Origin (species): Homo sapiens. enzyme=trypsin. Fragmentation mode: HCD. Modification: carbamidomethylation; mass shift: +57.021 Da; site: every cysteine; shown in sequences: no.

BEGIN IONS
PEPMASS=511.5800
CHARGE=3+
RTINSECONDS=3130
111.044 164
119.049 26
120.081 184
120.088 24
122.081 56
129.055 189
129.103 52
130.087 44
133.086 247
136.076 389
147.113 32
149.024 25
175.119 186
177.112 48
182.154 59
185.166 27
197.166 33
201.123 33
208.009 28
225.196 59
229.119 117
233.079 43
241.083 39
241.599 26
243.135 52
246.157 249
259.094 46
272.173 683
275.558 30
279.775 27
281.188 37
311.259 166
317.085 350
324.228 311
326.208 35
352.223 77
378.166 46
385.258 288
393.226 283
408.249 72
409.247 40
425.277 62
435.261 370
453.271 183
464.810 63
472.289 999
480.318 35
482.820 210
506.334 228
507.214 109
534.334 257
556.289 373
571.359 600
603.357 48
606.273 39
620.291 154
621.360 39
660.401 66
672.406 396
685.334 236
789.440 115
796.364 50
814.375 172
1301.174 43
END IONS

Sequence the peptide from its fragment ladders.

The precursor, m/z 511.5800 with charge state 3+, has neutral mass 1531.718 Da.

y series from the C-terminal end, starting value H2O + H+ (19.018):
y1 175.119: +156.101 = R
y2 246.157: +71.038 = A
y3 393.226: +147.069 = F
y4 556.289: +163.063 = Y
y5 685.334: +129.045 = E
y6 814.375: +129.041 = E
Delta (MH+ - last y): 718.35 = a stretch that the mass alone does not identify

b series, read from the N-terminus, beginning at a proton (1.007):
b? 378.166: +377.159 = a stretch that the mass alone does not identify
b? 507.214: +129.048 = E
b? 620.291: +113.077 = L/I

The complement of y 814.375 lies 99.07 from b 620.291: V

These steps get as far as [377.159 Da]ELVEEYFAR, leaving the gaps open. Each L may be isoleucine.

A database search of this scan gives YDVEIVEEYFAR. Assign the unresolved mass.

Gap 377.159 -> YDV (377.159)
Its calculated mass is 1531.719 Da, and the precursor gives 1531.718.

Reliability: secure, 99%
Fragment annotation: 120.081 (imm(F)), 136.076 (imm(Y)), 175.119 (y1+), 246.157 (y2+), 378.166 (b3+), 393.226 (y3+), 507.214 (b4+), 556.289 (y4+), 620.291 (b5+), 685.334 (y5+), 796.364 (y6-H2O+), 814.375 (y6+)